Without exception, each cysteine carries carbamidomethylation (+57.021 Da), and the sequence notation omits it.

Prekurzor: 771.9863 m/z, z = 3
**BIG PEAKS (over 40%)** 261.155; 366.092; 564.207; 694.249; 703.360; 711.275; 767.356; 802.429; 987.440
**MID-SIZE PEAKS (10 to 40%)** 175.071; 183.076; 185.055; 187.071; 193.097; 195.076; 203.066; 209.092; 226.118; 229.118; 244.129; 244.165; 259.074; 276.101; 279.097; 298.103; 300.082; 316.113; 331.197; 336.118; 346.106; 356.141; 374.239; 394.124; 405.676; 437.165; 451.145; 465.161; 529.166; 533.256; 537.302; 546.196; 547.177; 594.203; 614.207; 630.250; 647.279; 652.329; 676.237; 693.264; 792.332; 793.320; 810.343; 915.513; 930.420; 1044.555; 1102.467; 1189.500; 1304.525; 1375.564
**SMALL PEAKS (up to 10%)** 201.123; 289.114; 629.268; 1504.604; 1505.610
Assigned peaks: 175.071 [internal SS] | 185.055 [internal DS-H2O] | 187.071 [internal AD] | 201.123 [internal VE-CO] | 203.066 [internal DS] | 229.118 [internal VE] | 244.129 [y2-NH3] | 259.074 [b2-NH3] | 261.155 [y2] | 276.101 [b2] | 279.097 [internal YD] | 289.114 [internal SSN] | 298.103 [internal EAD-H2O] | 316.113 [internal EAD] | 336.118 [internal DGY] | 346.106 [b3-NH3] | 374.239 [y3] | 394.124 [internal YDD] | 451.145 [internal DGYD] | 537.302 [y4] | 546.196 [b5-H2O] | 547.177 [b5-NH3] | 564.207 [b5] | 647.279 [b6-CH4SO] | 652.329 [y5] | 693.264 [b6-H2O] | 694.249 [b6-NH3] | 711.275 [b6] | 767.356 [y6] | 792.332 [b7-H2O] | 793.320 [b7-NH3] | 810.343 [b7] | 930.420 [y7] | 987.440 [y8] | 1102.467 [y9] | 1189.500 [y10] | 1304.525 [y11] | 1375.564 [y12] | 1504.604 [y13] | 1505.610 [y13 13C]
Peptide call: QM[+15.9949]SSNFVEADSDGYDDYINK
Match confidence: high
Modifications: oxidation on M2 | Molecular formula: C97H140N24O40S | Monoisotopic mass: 2312.9379 Da | Precursor error: -0.4 ppm | Share of listed intensity explained: 68% | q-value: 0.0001 | Protein: YvlB/LiaX N-terminal domain-containing protein (Cthe_2130, A3DHA6) | Location: 395-414 | Taxon: Acetivibrio thermocellus | Neutral mass: 2312.937 Da | Stretches of unproven order: Q1-M2, S3-N5, N19-K20

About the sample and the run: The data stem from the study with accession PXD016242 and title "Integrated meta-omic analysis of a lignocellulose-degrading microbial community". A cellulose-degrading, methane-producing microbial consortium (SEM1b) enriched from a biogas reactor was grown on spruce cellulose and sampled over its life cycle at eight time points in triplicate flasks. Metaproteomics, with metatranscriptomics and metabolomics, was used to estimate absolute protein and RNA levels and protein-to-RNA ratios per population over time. Cells separated from substrate by centrifugation, bead-beating lysis, SDS-PAGE with each lane cut into 16 slices, in-gel trypsin digestion, C18 desalting; nanoLC-MS/MS on Q Exactive, 90 min gradient, data-dependent top-10, label-free quantification. The sample: organism: SEM1b microbial consortium (Ruminiclostridium thermocellum, Coprothermobacter proteolyticus, Methanothermobacter thermautotrophicus and others); material: cells from culture; medium: spruce cellulose medium; time: 18 h. Proteolysis: trypsin. Peptides were fragmented with HCD and the spectra were recorded on Q Exactive.